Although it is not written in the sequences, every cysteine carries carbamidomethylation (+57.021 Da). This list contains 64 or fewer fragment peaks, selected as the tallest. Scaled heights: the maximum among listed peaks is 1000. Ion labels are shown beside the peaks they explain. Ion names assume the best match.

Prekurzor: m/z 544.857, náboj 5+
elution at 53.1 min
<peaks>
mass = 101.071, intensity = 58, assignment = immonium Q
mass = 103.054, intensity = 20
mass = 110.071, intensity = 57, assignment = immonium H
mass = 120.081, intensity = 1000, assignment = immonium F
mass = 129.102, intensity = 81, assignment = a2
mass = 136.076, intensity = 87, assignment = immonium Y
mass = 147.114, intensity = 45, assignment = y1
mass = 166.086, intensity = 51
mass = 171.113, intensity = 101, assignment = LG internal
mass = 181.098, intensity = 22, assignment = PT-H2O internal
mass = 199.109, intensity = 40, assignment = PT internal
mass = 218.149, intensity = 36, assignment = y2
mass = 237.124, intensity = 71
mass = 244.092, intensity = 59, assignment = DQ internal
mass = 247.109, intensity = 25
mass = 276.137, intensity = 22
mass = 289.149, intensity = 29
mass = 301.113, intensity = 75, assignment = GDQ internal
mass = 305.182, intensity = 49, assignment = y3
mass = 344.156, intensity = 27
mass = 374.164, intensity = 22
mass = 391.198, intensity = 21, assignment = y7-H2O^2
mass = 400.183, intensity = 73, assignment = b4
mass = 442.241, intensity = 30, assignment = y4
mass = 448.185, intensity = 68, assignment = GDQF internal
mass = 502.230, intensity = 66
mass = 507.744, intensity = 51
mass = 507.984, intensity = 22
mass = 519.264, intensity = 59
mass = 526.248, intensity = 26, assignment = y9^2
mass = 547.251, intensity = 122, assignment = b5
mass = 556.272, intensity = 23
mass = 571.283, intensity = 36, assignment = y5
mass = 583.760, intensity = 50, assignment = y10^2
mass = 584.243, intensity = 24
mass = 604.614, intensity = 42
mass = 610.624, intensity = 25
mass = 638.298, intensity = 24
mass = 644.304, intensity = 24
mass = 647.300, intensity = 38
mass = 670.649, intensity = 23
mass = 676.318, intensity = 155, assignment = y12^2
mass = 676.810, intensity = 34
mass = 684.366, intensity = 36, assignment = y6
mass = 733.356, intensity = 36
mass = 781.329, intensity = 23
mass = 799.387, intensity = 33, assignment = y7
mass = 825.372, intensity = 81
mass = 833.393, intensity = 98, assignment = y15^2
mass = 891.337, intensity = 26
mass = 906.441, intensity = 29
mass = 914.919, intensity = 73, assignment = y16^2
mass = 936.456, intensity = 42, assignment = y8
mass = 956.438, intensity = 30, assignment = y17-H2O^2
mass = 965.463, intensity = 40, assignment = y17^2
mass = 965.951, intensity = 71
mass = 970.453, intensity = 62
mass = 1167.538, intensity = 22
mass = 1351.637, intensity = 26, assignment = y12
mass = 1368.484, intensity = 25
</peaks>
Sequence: VGDQFFPTYSNLGKDDHDLEHSAK, 0.99
Theoretical neutral mass: 2719.2514 Da; Cleavages seen: 16 of 23; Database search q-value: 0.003; Protein match: Merozoite surface protein MSA180 (PF3D7_1014100, Q8IJQ4); Residues: 783-806; Species: Plasmodium falciparum; Precursor neutral mass: 2719.249 Da

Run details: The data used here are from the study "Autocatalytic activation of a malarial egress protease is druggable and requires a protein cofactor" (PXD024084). Material from Plasmodium falciparum 3D7 was analysed. Sample details: material: schizonts (in human erythrocytes); extract: anti-HA immunoprecipitate, SDS-PAGE gel band; fraction: gel band J. The protein sample was treated with trypsin for digestion. The measurements used Orbitrap Fusion Lumos as the mass spectrometer and HCD for fragmentation.